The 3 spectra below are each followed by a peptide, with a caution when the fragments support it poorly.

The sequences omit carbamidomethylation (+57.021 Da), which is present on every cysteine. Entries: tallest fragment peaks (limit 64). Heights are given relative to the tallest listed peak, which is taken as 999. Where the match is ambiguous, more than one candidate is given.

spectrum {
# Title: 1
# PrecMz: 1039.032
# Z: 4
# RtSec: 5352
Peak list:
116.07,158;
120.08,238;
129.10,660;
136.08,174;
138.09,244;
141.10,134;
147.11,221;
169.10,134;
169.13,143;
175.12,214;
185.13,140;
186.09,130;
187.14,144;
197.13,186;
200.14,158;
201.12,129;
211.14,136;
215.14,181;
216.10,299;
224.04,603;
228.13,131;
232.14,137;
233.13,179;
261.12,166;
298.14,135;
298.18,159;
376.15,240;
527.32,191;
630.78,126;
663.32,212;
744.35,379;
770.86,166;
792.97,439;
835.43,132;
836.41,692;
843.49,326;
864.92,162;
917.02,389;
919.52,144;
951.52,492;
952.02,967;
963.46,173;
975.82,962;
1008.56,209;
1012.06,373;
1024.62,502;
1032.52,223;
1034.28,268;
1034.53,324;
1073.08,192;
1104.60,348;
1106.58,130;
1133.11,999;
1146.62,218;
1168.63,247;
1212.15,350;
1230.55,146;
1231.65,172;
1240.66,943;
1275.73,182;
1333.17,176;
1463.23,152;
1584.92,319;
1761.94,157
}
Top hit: LAPAEM(+15.99)KGASCTITN(+0.98)IGSAGGQWFTPVINHPEVAILGIGR via the M+2 peak [0.25]; LAPAEM(+15.99)KGASCTITNIGSAGGQWFTPVINHPEVAILGIGR via the M+3 peak [0.25]; LAPAEM(+15.99)KGASCTITNIGSAGGQ(+0.98)WFTPVINHPEVAILGIGR via the M+2 peak [0.05]
Labelled peaks (first sequence): 175.12 -> y1 | 232.14 -> y2 | 1024.62 -> y10 | 1275.73 -> y12 | 1584.92 -> y15 | 792.97 -> y15^2+ | 843.49 -> y16^2+ | 917.02 -> y17^2+ | 185.13 -> b2 | 1034.28 -> p-17^4+ | 120.08 -> F immonium | 1034.53 -> p-17^4+ iso1

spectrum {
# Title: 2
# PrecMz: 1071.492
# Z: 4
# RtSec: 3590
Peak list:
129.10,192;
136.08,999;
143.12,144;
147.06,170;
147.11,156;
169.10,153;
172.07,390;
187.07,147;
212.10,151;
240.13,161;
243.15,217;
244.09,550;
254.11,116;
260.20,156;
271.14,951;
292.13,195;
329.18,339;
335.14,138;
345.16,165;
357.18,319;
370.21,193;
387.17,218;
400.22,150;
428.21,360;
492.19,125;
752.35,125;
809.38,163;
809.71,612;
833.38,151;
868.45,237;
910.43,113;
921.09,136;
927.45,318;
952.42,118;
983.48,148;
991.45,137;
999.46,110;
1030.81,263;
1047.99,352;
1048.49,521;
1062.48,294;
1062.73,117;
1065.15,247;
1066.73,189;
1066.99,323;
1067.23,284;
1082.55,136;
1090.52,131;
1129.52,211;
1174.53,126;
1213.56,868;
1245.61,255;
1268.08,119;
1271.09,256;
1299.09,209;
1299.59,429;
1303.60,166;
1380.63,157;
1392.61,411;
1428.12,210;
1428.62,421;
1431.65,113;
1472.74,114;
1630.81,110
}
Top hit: NGVVENNTVYQNSTYGNPAYGDEYSAGGIYVDGGHDIEIK via the M+3 peak [0.65]; NGVVENNTVYQN(+0.98)STYGNPAYGDEYSAGGIYVDGGHDIEIK via the M+2 peak [0.10]; NGVVENNTVYQNSTYGN(+0.98)PAYGDEYSAGGIYVDGGHDIEIK via the M+2 peak [0.05]
Labelled peaks (first sequence): 147.11 -> y1 | 260.20 -> y2 | 868.45 -> y8 | 983.48 -> y9 | 1082.55 -> y10 | 1245.61 -> y11 | 1472.74 -> y14 | 1630.81 -> y16 | 1047.99 -> y20^2+ | 1129.52 -> y21^2+ | 1213.56 -> y23^2+ | 809.38 -> y23^3+ | 1299.09 -> y25^2+ | 1380.63 -> y26^2+ | 172.07 -> b2 | 271.14 -> b3 | 370.21 -> b4 | 927.45 -> b9 | 1090.52 -> b10 | 129.10 -> y1-18 | 254.11 -> b3-17 | 910.43 -> b9-17 | 243.15 -> a3 | 169.10 -> int. PA | 212.10 -> int. NP | 244.09 -> int. EN | 292.13 -> int. YQ | 335.14 -> int. YGN | 136.08 -> Y immonium | 809.71 -> y23^3+ iso1 | 1048.49 -> y20^2+ iso1 | 1299.59 -> y25^2+ iso1

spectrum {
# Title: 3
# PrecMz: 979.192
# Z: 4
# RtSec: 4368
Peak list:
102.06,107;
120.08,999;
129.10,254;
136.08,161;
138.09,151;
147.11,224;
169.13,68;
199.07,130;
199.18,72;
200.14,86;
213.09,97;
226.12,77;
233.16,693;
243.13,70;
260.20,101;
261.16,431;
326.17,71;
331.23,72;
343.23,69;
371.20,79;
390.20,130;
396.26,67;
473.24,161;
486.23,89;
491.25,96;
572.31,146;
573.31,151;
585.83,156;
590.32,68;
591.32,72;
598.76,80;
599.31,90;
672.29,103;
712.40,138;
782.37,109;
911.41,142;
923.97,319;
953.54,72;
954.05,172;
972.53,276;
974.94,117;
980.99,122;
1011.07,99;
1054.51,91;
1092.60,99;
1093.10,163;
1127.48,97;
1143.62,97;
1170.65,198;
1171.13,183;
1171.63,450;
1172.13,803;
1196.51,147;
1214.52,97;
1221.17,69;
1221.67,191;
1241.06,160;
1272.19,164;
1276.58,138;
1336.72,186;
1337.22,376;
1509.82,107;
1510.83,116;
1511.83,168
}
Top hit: LPAGAGEGEESESFADEEM(+15.99)NPQSSNYPFTILLDSHK via the M+1 peak [0.90]
Mods: oxidation on M19; Bonds covered: 15 of 35
Labelled peaks: 147.11 -> y1 | 371.20 -> y3 | 486.23 -> y4 | 599.31 -> y5 | 712.40 -> y6 | 1170.65 -> y10 | 585.83 -> y10^2+ | 923.97 -> y16^2+ | 980.99 -> y17^2+ | 1054.51 -> y18^2+ | 1241.06 -> y21^2+ | 1276.58 -> y22^2+ | 782.37 -> b9 | 911.41 -> b10 | 1127.48 -> b12 | 1214.52 -> b13 | 129.10 -> y1-18 | 1196.51 -> b13-18 | 226.12 -> int. PAG | 102.06 -> E immonium | 120.08 -> F immonium | 136.08 -> Y immonium

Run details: Organism(s): Bacillus subtilis subsp. subtilis str. 168. In-cell DSSO crosslinking, lysis, insoluble debris fraction, tryptic digestion, SCX enrichment/fractionation then peptide SEC; LC-MS/MS on Q Exactive HF with Ultimate 3000 UHPLC. The protease here was trypsin. What were the spectra measured on? Q Exactive HF.